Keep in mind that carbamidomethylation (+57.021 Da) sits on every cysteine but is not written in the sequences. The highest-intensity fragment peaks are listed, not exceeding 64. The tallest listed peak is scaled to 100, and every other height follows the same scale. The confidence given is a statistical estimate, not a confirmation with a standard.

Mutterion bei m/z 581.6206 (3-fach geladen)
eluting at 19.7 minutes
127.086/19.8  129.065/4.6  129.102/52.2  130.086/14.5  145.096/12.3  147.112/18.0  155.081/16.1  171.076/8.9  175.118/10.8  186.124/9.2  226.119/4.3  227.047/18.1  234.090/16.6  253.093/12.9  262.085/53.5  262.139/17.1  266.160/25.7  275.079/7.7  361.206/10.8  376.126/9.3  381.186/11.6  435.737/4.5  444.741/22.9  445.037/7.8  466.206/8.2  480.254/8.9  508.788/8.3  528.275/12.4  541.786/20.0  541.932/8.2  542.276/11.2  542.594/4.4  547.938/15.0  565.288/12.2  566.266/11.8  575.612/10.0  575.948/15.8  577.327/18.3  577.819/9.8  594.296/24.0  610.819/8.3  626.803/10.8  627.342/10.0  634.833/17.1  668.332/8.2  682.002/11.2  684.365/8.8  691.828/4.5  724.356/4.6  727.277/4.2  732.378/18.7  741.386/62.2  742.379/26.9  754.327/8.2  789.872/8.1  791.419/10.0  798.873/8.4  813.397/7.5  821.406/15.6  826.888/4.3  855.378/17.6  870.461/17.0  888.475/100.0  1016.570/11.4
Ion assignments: y(1) at 147.11, y(2) at 262.14, y(3) at 361.21, y(7) at 791.42, y(8) at 888.48, y(8)^2 at 444.74, y(9) at 1016.57, y(9)^2 at 508.79, y(11)^2 at 634.83, y(12)^2 at 684.37, y(13)^2 at 741.39, y(14)^2 at 821.41, y(14)^3 at 547.94, b(2) at 262.09, b(3) at 376.13, b(6) at 727.28, b(7) at 855.38, b(12)^2 at 691.83, b(14)^2 at 798.87, y(1)-H2O at 129.10, y(1)-NH3 at 130.09, y(8)-H2O at 870.46, y(8)-H2O^2 at 435.74, y(13)-H2O^2 at 732.38, b(14)-H2O^2 at 789.87, a(2) at 234.09, parent-H2O^3 at 575.61, parent-NH3^3 at 575.95, internal DH at 253.09, internal HK at 266.16, internal CN at 275.08, internal DHK at 381.19, internal NVDH at 466.21, internal VDHK at 480.25, internal PSNTK at 528.28, internal PSNTKV at 627.34
Top hit: TCNVDHKPSNTKVDK
Confidence: 99%
Calculated mass: 1741.8417 Da
Bonds covered: 10 of 14
Precursor neutral mass: 1741.840 Da
Residues the ladder does not order: D5-H6, S9-K12

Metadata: Species: Homo sapiens. Experimental condition: material: lung tissue; clinical group: lung adenocarcinoma tumor; method: nanoLC-MS/MS, Q Exactive Plus, data-dependent, label-free. Which fragmentation method? HCD.